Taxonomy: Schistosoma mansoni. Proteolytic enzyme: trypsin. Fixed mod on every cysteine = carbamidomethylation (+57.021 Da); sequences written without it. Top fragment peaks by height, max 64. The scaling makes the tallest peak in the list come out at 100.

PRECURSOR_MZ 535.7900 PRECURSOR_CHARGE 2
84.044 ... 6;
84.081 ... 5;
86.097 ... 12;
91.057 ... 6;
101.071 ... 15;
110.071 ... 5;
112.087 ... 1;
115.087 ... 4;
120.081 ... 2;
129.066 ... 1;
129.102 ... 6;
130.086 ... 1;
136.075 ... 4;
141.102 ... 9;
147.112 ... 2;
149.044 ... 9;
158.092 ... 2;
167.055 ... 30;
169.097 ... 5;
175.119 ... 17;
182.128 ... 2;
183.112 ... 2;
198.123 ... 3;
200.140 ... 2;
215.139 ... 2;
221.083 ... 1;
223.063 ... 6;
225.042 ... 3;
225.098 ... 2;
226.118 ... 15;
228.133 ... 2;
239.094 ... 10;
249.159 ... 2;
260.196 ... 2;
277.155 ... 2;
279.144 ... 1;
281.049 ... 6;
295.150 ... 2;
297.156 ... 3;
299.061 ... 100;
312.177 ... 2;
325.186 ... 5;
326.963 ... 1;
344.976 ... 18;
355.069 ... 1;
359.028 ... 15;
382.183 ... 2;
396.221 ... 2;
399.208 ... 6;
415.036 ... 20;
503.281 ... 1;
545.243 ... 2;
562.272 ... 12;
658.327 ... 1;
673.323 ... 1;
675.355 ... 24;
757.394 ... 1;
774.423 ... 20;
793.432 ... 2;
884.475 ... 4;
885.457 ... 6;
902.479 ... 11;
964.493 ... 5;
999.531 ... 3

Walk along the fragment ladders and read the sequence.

The precursor appears at m/z 535.7900 with charge 2+; its neutral mass is 1069.565 Da.

The y ladder begins at 19.018 (water plus a proton) and is read from the C-terminus:
y1 175.119: +156.101 = R
y2 312.177: +137.058 = H
y3 399.208: +87.031 = S
y4 562.272: +163.064 = Y
y5 675.355: +113.083 = L/I
y6 774.423: +99.068 = V
y7 902.479: +128.056 = Q
y8 999.531: +97.052 = P
Beyond the last y ion, up to the whole peptide (MH+): 71.04 = A

b series, reading in from the N-terminus, initial value a proton (1.007):
b2 169.097: +168.090 = tentatively A + P, order unknown
b3 297.156: +128.059 = Q
b4 396.221: +99.065 = V

Record: peptide APQVLYSHR, matched; mass 1069.567 Da, calculated. The masses do not tell L from I, so that choice is not read from the ladders.

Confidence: 99%
Peak annotations: 675.355 y5, 774.423 y6, 175.119 y1, 101.071 immonium Q, 562.272 y4, 86.097 immonium L/I, 902.479 y7, 141.102 a2, 885.457 y7-NH3, 84.044 immonium Q-NH3, 399.208 y3, 110.071 immonium H, 325.186 internal PQV, 169.097 b2, 136.075 immonium Y, 884.475 y7-H2O, 297.156 b3, 999.531 y8, 158.092 y1-NH3, 312.177 y2, 382.183 y3-NH3, 396.221 b4, 295.150 y2-NH3, 545.243 y4-NH3, 757.394 y6-NH3, 112.087 immonium R-NH3, 279.144 b3-H2O, 658.327 y5-NH3